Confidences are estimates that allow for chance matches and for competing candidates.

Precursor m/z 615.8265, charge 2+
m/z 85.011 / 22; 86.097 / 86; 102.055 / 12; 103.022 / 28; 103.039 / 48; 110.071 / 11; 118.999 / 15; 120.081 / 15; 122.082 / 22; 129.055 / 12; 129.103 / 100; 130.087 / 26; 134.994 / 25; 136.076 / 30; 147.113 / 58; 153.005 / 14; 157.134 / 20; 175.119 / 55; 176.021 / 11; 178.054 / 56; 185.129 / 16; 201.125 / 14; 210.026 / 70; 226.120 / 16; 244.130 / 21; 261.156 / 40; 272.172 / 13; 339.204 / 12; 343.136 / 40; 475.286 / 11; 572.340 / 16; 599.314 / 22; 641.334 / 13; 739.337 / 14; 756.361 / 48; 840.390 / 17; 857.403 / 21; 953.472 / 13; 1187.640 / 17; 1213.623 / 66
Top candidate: (+43.01)-RQEAIDTLNK (70%)
Measured neutral mass: 1229.638 Da
Assigned peaks:
86.097	L/I immonium
102.055	E immonium
129.103	y1-H2O
130.087	y1-NH3
147.113	y1
244.130	y2-NH3
261.156	y2
475.286	y4
641.334	b5
739.337	b6-NH3
756.361	b6
840.390	b7-NH3
857.403	b7
953.472	b8-NH3

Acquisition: The study covers Chlamydomonas reinhardtii and Saccharomyces cerevisiae. Recorded for this sample: material: cell lysate; medium: full medium with 2% glucose; extract: GFP-Trap co-immunoprecipitation, on-bead tryptic digest. The proteins were cleaved with trypsin. Data were collected on Q Exactive HF. These are deconvoluted peaks, so an ion of higher charge, the precursor included, can appear at its 1+ m/z.